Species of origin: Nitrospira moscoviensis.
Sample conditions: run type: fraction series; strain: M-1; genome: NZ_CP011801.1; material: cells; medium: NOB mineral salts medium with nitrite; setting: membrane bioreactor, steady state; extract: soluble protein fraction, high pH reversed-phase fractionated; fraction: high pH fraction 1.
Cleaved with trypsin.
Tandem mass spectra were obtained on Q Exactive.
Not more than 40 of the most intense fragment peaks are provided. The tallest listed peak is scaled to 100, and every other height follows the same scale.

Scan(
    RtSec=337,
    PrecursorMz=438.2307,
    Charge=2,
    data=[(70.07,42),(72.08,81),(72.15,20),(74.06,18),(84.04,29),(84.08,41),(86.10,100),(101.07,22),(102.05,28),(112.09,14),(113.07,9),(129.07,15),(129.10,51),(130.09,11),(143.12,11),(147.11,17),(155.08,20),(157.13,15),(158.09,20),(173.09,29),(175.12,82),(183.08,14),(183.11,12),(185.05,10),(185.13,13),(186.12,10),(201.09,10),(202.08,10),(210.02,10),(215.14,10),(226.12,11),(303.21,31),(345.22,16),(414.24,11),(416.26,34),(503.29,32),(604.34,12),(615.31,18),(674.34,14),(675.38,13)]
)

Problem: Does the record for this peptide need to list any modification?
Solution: None.

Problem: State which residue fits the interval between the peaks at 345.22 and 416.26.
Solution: The residue mass of alanine (A) is 71.04, which matches the gap of 71.04.

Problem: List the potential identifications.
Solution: EAATSAAVR
Match probability: 0.99

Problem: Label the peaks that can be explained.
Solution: 72.08 [imm. V], 74.06 [imm. T], 84.04 [imm. E-H2O], 102.05 [a1], 112.09 [imm. R-NH3], 158.09 [y1-NH3], 173.09 [a2], 175.12 [y1], 183.08 [b2-H2O], 201.09 [b2], 345.22 [y3], 416.26 [y4], 503.29 [y5], 604.34 [y6], 675.38 [y7]

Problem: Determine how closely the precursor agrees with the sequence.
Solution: The expected m/z is 438.2327, making the error -4.6 ppm.

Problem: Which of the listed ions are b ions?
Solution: b2.